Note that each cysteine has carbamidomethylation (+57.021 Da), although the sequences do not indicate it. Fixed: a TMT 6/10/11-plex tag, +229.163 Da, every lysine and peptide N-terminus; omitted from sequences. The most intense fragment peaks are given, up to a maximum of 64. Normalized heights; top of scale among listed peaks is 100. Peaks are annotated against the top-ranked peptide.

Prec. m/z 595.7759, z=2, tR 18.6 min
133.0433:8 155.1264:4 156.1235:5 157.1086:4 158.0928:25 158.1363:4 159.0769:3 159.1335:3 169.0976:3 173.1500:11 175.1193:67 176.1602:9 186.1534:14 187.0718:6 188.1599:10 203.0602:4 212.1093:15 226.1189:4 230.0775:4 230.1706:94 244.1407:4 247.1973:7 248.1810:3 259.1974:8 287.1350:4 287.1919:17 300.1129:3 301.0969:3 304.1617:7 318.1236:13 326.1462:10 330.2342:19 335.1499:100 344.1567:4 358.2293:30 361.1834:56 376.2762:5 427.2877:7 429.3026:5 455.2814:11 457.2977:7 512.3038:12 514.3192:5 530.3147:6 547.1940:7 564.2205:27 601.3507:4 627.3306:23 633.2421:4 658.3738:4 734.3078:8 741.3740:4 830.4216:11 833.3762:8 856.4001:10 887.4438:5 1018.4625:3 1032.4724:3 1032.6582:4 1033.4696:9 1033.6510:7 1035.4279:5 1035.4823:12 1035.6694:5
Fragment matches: 175.1193 = y1+ +R; 335.1499 = y2+ +C; 564.2205 = y4+ +ND; 287.1919 = b1+ +G; 455.2814 = b3+ +PA; 512.3038 = b4+ +G; 627.3306 = b5+ +N[Deamidated]; 741.3740 = b6+ +N; 856.4001 = b7+ +D; 157.1086 = y1-H2O+; 158.0928 = y1-NH3+; 318.1236 = y2-NH3+; 547.1940 = y4-NH3+; 259.1974 = a1+; 427.2877 = a3+; 169.0976 = int. PA; 226.1189 = int. PAG; 230.0775 = int. N[Deamidated]N; 133.0433 = C(cam) immonium; 230.1706 = whole tag
Suggested sequence: GPAGN[Deamidated]NDCR
Estimated probability: 0.99
Modifications: deamidation on N5 | Molecular formula: C43[13C]4H76N15[15N]O18S | Mass error: +2.0 ppm | Explained intensity: 56% | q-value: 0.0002 | Measured neutral mass: 1189.537 Da

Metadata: Derived from Mus musculus. The sample: material: liver. The proteins had been digested by trypsin. Data were collected on Q Exactive HF.